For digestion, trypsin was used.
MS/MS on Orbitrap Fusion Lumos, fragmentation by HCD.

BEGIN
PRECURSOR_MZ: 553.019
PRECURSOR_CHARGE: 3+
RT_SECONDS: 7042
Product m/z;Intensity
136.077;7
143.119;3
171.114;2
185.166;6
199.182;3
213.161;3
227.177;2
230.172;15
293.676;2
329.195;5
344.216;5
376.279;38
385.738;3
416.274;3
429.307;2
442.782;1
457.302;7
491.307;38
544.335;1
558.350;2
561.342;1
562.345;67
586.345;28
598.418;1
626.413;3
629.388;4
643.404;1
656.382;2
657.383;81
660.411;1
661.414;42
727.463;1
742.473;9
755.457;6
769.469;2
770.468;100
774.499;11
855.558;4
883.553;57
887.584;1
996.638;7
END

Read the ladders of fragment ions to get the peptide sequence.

Precursor m/z 553.019 at 3+ works out to 1656.035 Da neutral mass.

Starting from water plus a proton (19.018), the y series reads from the C-terminus:
y1 376.279: +357.261 = K(+229.16)
y2 491.307: +115.028 = D
y3 562.345: +71.038 = A
y4 661.414: +99.069 = V
y5 774.499: +113.085 = L/I
y6 887.584: +113.085 = L/I
MH+ exceeds the last y ion by 769.46, corresponding to unidentified residues

Series: b; read from: N-terminus; start: a proton (1.007):
b1 344.216: +343.209 = N with the terminal +229.16
b2 457.302: +113.086 = L/I
b3 586.345: +129.043 = E
b4 657.383: +71.038 = A
b5 770.468: +113.085 = L/I
b6 883.553: +113.085 = L/I
b7 996.638: +113.085 = L/I

We match the spectrum to (+229.16)-NLEALLIVADK(+229.16), calculated mass 1656.023 Da. The ladders do not distinguish L from I.

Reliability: secure
Explained peaks: internal VA-CO at 143.119, internal VA at 171.114, internal IV-CO at 185.166, internal LL-CO at 199.182, internal IV at 213.161, internal LL at 227.177, whole tag at 230.172, b1 at 344.216, y1 at 376.279, a2 at 429.307, b2 at 457.302, y2 at 491.307, y3-H2O at 544.335, a3 at 558.350, y3 at 562.345, b3 at 586.345, a4 at 629.388, y4-H2O at 643.404, b4 at 657.383, y4 at 661.414, a5 at 742.473, b5 at 770.468, y5 at 774.499, a6 at 855.558, b6 at 883.553, y6 at 887.584, b7 at 996.638